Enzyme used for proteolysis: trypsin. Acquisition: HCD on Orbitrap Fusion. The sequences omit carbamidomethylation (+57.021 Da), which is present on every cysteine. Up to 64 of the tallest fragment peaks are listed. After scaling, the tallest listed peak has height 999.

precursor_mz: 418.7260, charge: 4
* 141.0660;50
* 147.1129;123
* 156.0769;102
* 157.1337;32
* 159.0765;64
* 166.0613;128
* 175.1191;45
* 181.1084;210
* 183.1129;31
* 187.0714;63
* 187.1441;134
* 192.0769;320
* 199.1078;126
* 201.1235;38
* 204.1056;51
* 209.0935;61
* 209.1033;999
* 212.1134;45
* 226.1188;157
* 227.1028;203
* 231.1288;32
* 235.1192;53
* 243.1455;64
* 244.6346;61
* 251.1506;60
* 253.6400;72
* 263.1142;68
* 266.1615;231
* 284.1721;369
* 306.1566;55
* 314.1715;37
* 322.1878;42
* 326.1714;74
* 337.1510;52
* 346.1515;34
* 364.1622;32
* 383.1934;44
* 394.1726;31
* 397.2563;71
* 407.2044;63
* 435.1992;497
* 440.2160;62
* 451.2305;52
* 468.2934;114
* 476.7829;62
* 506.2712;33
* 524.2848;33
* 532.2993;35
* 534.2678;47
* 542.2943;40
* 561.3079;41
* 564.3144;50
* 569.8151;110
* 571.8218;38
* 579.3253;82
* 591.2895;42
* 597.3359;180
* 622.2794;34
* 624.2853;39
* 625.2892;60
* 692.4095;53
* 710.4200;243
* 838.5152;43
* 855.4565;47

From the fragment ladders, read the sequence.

The precursor ion (m/z 418.7260, charge 4+) has a neutral mass of 1670.875 Da.

From a start of water plus a proton (19.018), the y ions read from the C-terminal end:
y1 147.1129: +128.0951 = K
y2 284.1721: +137.0592 = H
y3 397.2563: +113.0842 = L/I
y4 468.2934: +71.0371 = A
y5 597.3359: +129.0425 = E
y6 710.4200: +113.0841 = L/I
y7 838.5152: +128.0952 = K
Intact peptide (MH+) less the final y ion: 833.37 = an unresolved gap

b series, read from the N-terminus, beginning at a proton (1.007):
b2 209.1033: +208.0960 = possibly A + H
b3 306.1566: +97.0533 = P
b4 435.1992: +129.0426 = E
b5 534.2678: +99.0686 = V
b6 591.2895: +57.0217 = G

Across the two ladders, b 591.2895 to the complement of y 838.5152: 243.08 = possibly D + Q, or E + N, or G + W

Putting the steps together: [208.0960 Da]PEVG[243.08 Da]KLEALHK. This is not a full sequence. L stands for leucine or isoleucine, which have the same mass.

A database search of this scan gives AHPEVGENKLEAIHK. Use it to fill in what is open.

The gap of 208.0960 is AH, calculated 208.096.
The gap of 243.08 is EN, calculated 243.086.
Its calculated mass is 1670.874 Da, and the precursor gives 1670.875.

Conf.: 99%
Matched peaks:
y(1)	147.11
internal GE-CO	159.08
a(2)	181.11
internal GE	187.07
internal PE-CO	199.11
internal PE-H2O	209.09
b(2)	209.10
internal PE	227.10
internal HP	235.12
internal NK	243.15
internal IH	251.15
y(2)-H2O	266.16
y(2)	284.17
b(3)	306.16
internal LEA	314.17
internal AIH	322.19
internal PEV	326.17
internal HPE-H2O	346.15
internal HPE	364.16
internal PEVG	383.19
y(3)	397.26
a(4)	407.20
b(4)	435.20
internal EAIH	451.23
y(4)	468.29
y(8) 2+	476.78
a(5)	506.27
y(9)-H2O 2+	532.30
b(5)	534.27
y(10) 2+	569.82
y(5)-H2O	579.33
b(6)	591.29
y(5)	597.34
y(6)-H2O	692.41
y(6)	710.42
y(7)	838.52